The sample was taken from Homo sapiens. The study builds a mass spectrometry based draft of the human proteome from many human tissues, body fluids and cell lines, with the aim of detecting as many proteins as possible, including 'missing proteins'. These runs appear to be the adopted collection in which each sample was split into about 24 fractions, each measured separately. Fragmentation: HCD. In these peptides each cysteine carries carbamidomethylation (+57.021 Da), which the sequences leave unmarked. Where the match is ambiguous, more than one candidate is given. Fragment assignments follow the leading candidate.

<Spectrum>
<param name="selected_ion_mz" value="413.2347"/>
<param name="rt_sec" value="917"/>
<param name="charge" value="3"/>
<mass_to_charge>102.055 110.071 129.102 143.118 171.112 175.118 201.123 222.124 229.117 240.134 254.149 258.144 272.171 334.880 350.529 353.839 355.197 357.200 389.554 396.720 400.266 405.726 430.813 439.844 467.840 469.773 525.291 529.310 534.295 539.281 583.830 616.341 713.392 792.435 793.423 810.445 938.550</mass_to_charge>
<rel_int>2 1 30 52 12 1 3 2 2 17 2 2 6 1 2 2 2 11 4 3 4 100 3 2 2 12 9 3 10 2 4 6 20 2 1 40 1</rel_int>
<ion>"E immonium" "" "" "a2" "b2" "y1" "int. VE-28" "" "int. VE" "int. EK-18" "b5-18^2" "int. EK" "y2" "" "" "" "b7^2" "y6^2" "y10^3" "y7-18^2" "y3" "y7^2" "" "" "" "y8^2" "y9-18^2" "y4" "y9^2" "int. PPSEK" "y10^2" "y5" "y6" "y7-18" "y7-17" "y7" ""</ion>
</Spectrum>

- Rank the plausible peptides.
  AVEKPPSEKPR
P(correct): 0.99